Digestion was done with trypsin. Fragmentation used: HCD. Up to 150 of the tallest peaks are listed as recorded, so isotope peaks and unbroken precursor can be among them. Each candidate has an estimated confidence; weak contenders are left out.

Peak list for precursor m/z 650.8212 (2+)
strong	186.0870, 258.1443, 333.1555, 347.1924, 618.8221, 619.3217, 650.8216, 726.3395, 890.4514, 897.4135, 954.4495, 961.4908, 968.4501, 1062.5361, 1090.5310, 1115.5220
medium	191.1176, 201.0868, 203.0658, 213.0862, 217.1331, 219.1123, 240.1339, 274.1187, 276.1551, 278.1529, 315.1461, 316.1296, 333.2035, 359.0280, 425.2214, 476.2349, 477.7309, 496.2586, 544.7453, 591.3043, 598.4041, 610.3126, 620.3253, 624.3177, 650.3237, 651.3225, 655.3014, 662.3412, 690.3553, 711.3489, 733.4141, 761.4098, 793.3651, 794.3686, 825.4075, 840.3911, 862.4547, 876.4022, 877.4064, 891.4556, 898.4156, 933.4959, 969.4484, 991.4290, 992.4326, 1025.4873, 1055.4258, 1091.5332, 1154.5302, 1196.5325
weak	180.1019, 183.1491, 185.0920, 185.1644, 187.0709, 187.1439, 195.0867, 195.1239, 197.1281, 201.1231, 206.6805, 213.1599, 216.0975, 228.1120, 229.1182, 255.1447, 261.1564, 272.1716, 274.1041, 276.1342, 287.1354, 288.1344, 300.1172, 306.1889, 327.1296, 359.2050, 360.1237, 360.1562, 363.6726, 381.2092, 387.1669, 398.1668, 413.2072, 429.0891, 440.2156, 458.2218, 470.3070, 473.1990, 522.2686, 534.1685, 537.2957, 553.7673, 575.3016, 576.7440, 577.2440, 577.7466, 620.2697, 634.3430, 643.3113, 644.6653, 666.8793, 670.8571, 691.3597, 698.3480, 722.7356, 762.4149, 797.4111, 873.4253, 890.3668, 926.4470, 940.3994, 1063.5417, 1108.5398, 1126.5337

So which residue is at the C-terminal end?
Lysine (K).

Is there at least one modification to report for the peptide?
Yes. Reportable: oxidation on M2.

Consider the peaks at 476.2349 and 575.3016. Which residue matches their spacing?
The gap equals 99.0667 and corresponds to valine (V), which has a residue mass of 99.0684.

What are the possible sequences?
  RM(+15.99)FGFAVEAEK (confidence 99%)

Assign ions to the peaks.
258.1443 (y2-H2O), 276.1551 (y2), 347.1924 (y3), 363.6726 (b6++), 413.2072 (b7++), 458.2218 (y4-H2O), 476.2349 (y4), 477.7309 (b8++), 575.3016 (y5), 591.3043 (b5-CH4SO), 618.8221 (prec-CH4SO++), 619.3217 (prec-CH4SO++ 13C), 650.8216 (prec++), 651.3225 (prec++ 13C), 655.3014 (b5), 662.3412 (b6-CH4SO), 698.3480 (a6), 726.3395 (b6), 761.4098 (b7-CH4SO), 762.4149 (b7-CH4SO 13C), 797.4111 (a7), 825.4075 (b7), 890.4514 (b8-CH4SO), 891.4556 (b8-CH4SO 13C), 954.4495 (b8), 961.4908 (b9-CH4SO), 1025.4873 (b9), 1090.5310 (b10-CH4SO), 1091.5332 (b10-CH4SO 13C), 1126.5337 (y10-H2O), 1154.5302 (b10)
Likely interfering peptide: NAFAGESQAFMK [z=2] - 186.0870 (b2), 278.1529 (y2), 333.1555 (b3), 425.2214 (y3), 496.2586 (y4), 624.3177 (y5), 711.3489 (y6), 840.3911 (y7), 897.4135 (y8), 968.4501 (y9), 1115.5220 (y10)